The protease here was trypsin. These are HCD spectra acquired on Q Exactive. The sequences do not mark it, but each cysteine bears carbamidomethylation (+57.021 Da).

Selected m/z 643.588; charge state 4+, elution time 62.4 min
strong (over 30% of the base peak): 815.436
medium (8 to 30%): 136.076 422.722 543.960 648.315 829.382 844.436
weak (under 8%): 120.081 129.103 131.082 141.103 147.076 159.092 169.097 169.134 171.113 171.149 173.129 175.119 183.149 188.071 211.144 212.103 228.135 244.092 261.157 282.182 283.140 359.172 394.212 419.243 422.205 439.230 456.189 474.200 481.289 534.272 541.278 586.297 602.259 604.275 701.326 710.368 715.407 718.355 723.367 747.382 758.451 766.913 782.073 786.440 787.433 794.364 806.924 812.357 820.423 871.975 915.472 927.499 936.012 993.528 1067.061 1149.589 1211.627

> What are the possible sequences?
* LGGPNFDQIPINRPHAPVNDMLR (99%)

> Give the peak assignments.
[(175.119, "y1 +R"), (419.243, "y3 +ML"), (534.272, "y4 +D"), (648.315, "y5 +N"), (747.382, "y6 +V"), (844.436, "y7 +P"), (422.722, "y7(2+)"), (915.472, "y8 +A"), (1149.589, "y10 +PH"), (710.368, "y12(2+) +NR"), (766.913, "y13(2+) +I"), (815.436, "y14(2+) +P"), (543.960, "y14(3+)"), (871.975, "y15(2+) +I"), (936.012, "y16(2+) +Q"), (993.528, "y17(2+) +D"), (1067.061, "y18(2+) +F"), (782.073, "y20(3+) +PN"), (171.113, "b2 +LG"), (228.135, "b3 +G"), (439.230, "b5 +PN"), (586.297, "b6 +F"), (701.326, "b7 +D"), (829.382, "b8 +Q"), (806.924, "y14-17(2+)"), (927.499, "y16-17(2+)"), (422.205, "b5-17"), (812.357, "b8-17"), (820.423, "b15-17(2+)"), (141.103, "internal-AP-28"), (169.097, "internal-AP"), (183.149, "internal-IP-28"), (211.144, "internal-IP"), (212.103, "internal-PN"), (244.092, "internal-DQ"), (359.172, "internal-PNF"), (474.200, "internal-PNFD"), (481.289, "internal-PINR"), (602.259, "internal-PNFDQ"), (120.081, "imm. F")]

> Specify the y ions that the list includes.
y1, y3, y4, y5, y6, y7, y8, y10, y12, y13, y14, y15, y16, y17, y18 and y20.

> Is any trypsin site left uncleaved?
There are none.

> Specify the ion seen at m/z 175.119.
The signal at m/z 175.119 is annotated y1: the last residue (R), charge 1+.

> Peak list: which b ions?
b2, b3, b5, b6, b7 and b8.